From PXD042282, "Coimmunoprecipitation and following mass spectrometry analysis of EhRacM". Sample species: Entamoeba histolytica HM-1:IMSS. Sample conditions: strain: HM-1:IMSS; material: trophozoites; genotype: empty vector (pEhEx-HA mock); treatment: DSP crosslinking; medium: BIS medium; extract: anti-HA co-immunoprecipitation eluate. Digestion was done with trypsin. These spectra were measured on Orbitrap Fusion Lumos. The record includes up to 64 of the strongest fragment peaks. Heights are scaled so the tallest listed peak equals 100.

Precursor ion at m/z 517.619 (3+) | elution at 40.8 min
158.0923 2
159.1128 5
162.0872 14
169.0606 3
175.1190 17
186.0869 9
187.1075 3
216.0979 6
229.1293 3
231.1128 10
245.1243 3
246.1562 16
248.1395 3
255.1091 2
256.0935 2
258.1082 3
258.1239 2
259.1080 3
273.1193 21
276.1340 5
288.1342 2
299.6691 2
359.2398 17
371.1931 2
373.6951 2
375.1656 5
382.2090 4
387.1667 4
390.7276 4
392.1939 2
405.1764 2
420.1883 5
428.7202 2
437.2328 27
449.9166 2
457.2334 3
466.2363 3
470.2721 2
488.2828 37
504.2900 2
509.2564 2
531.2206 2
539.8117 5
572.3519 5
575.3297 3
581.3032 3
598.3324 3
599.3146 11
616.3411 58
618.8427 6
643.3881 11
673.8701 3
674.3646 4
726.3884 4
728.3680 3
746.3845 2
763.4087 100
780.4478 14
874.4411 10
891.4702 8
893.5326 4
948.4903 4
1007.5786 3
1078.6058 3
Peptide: VSQSAANIHAANLVR
Est. probability: 0.99
Other contenders: none close
Modified residues: none
Molecular formula: C65H111N23O21
Calculated monoisotopic mass: 1549.8325 Da
Stretches of unproven order: A11-V14
Peak assignments: 175.1190: y(1), 780.4478: y(7), 643.3881: y(6), 618.8427: y(12)^2, 539.8117: y(10)^2, 572.3519: y(5), 159.1128: a(2), 390.7276: y(7)^2, 674.3646: y(13)-NH3^2, 893.5326: y(8), 726.3884: y(14)^2, 382.2090: y(7)-NH3^2, 187.1075: b(2), 1078.6058: y(10), 575.3297: y(11)^2, 1007.5786: y(9), 673.8701: y(13)-H2O^2, 158.0923: y(1)-NH3, 504.2900: y(9)^2